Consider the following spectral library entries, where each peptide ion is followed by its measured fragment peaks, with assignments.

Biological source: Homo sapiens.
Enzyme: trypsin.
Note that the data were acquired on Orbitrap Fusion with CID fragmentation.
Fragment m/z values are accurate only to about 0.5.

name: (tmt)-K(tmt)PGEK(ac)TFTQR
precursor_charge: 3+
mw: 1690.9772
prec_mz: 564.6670
mass: [230.32, 280.31, 294.29, 371.48, 404.31, 421.81, 435.87, 520.75, 521.50, 531.88, 535.18, 538.38, 542.89, 543.94, 544.88, 547.28, 550.27, 553.59, 556.04, 558.87, 571.45, 587.37, 631.11, 636.02, 645.13, 652.32, 673.58, 686.39, 695.60, 732.15, 750.73, 759.71, 761.07, 767.73, 769.27, 822.47, 971.59, 974.59, 1105.65, 1106.67]
relInt: [15, 20, 19, 4, 4, 4, 17, 14, 4, 4, 4, 4, 5, 6, 5, 16, 37, 30, 11, 18, 4, 14, 6, 5, 18, 5, 4, 4, 15, 10, 9, 25, 4, 25, 100, 6, 4, 4, 15, 11]
assignment: [null, null, "b1 2+", "b3 2+", "y3", null, "b4 2+", "b5 2+", null, null, null, null, null, null, null, null, null, "y9 2+", null, "p-H2O 3+", "b6 2+", "b1", null, "b7-H2O 2+", "b7 2+", "y5", null, "b8-H2O 2+", "b8 2+", null, "b9-H2O 2+", "b9 2+", null, null, null, "y6", null, null, "y9", "y9 iso1"]
Probability correct: 0.99